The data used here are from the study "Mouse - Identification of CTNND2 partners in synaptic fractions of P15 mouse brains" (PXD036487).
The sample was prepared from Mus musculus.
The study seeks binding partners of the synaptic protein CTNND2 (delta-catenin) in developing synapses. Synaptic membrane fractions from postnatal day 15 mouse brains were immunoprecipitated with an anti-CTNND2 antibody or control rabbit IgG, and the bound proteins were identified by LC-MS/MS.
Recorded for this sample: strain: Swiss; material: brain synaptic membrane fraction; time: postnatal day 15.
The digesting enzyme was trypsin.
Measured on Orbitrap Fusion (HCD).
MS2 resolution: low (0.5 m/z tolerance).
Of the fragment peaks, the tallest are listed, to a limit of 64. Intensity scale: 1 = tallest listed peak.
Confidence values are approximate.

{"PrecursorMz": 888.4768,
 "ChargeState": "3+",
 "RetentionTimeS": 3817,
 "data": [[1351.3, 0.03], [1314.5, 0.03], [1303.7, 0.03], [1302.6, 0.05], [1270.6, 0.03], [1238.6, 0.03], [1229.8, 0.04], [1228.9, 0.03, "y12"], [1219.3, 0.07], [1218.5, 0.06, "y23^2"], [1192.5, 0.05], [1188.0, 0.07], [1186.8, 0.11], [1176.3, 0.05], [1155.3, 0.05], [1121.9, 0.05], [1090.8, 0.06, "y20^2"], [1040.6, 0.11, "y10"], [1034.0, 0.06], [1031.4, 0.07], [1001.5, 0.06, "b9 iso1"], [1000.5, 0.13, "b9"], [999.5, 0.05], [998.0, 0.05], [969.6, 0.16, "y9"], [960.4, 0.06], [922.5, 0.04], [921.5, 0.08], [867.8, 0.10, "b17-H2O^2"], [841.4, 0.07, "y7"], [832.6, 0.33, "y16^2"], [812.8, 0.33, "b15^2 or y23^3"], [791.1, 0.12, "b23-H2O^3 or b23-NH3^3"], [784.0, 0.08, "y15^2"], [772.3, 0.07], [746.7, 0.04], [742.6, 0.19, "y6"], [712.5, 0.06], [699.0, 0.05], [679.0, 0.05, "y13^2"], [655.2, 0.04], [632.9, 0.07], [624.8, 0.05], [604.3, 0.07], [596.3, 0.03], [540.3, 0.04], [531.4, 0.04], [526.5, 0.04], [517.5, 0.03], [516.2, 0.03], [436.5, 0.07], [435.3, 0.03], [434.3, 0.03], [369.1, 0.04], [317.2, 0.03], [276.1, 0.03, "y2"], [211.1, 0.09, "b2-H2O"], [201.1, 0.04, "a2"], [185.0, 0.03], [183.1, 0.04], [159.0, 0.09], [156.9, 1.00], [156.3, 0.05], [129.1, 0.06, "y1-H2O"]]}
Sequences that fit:
* (ac)-SVPSALM(ox)KQPPIQSTAGAVPVRNEK [99%]
Calculated monoisotopic mass: 2662.4112 Da | Precursor mass error: -1.0 ppm | Share of listed intensity explained: 40% | Cleavages seen: 11 of 24 | Residues whose order the peaks leave open: S1-V2, P3-A5, L6-Q9, P11-I12, S14-T15, G17-A18, P20-N23, E24-K25